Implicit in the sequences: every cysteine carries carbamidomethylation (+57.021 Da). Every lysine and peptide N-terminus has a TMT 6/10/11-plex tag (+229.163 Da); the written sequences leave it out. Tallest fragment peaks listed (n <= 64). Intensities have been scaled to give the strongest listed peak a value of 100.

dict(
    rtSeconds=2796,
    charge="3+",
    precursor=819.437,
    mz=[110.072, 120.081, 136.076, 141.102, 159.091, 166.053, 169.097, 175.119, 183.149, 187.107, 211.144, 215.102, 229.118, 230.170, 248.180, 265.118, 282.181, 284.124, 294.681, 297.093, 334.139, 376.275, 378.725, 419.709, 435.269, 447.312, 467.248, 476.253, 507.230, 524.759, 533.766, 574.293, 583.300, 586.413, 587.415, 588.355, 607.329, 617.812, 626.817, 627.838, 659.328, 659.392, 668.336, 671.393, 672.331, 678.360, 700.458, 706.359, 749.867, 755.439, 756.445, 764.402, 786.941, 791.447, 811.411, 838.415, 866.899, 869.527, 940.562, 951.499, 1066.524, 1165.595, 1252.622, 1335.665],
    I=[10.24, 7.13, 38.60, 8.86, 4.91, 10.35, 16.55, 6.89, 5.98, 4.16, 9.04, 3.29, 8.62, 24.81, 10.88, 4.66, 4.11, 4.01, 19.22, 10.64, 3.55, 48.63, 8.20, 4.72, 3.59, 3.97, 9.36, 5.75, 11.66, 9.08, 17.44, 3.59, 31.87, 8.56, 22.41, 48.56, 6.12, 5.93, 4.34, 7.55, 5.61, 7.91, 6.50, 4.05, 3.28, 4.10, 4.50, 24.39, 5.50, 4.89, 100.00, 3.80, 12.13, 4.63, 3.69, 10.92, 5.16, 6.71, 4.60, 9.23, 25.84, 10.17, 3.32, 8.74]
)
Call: FTESGSIDVSTYALPAPDK
Confidence: 0.99
Modifications: only the fixed ones
Matched intensity: 61%
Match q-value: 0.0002
Neutral mass: 2455.289 Da
Peak annotations: Imm-F 120.081, Imm-Y 136.076, internal PA-CO 141.102, internal PA 169.097, internal LP-CO 183.149, internal VS 187.107, internal LP 211.144, internal DV 215.102, internal ID 229.118, intact tag 230.170, internal TY 265.118, internal ALP 282.181, internal APD 284.124, y3^2+ 294.681, y1 376.275, y5^2+ 378.725, y6^2+ 435.269, y3 588.355, b3 607.329, y4 659.392, y5 756.445, b6 838.415, y6 869.527, y7 940.562, b7 951.499, b8 1066.524, b9 1165.595, b10 1252.622, b11-H2O 1335.665

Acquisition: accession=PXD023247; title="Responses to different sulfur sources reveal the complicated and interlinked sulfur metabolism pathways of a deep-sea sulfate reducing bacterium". Sample organism: Oceanidesulfovibrio marinus. Conditions of this sample: run type: fraction series; strain: CS1; material: cells. For digestion, trypsin was used. Fragmentation was carried out by HCD, with Q Exactive Plus as the instrument.